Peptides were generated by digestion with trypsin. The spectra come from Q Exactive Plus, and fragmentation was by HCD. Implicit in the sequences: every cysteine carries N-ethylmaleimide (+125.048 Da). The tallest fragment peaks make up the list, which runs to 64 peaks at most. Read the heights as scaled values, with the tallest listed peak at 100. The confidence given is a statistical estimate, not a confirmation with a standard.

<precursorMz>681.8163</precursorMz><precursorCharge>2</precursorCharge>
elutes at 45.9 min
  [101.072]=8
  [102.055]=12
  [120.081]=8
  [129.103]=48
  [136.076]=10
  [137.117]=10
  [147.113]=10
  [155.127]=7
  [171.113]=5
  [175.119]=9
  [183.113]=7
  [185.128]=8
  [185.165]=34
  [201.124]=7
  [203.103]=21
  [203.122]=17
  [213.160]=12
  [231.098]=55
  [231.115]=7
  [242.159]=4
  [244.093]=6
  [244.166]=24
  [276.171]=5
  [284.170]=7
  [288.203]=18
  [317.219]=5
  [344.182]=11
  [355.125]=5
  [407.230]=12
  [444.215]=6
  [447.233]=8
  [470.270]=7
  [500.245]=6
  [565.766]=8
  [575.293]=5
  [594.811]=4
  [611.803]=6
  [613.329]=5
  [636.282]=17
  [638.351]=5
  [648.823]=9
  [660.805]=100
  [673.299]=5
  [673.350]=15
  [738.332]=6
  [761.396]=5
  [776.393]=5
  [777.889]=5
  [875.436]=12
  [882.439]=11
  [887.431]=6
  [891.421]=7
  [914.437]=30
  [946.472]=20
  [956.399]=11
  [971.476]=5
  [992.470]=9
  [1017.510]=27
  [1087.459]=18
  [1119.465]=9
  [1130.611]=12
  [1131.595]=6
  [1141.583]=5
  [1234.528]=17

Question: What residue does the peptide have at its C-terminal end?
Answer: Residue: lysine (K).

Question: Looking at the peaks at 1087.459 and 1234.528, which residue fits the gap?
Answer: Here the gap is 147.069, a match for phenylalanine (F) with its residue mass of 147.068.

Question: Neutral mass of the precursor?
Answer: The m/z less the proton mass (1.00728), all multiplied by 2, is 1361.618 Da.

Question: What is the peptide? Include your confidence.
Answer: KFGYESEDYPK
Estimated confidence: near certain

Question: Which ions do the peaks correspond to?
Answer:
y1-H2O: 129.10
y2: 244.17
y9: 1087.46
y10: 1234.53
y3: 407.23
imm(E): 102.06
b8: 956.40
y1: 147.11
imm(Y): 136.08
b9: 1119.47
imm(F): 120.08
y6: 738.33
b2: 276.17
p-NH3++: 673.30

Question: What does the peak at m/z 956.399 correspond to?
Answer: m/z 956.399 is labelled b8, which refers to the first 8 residues (KFGYESED), charge 1+.

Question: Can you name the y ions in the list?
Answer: y1, y2, y3, y6, y9 and y10.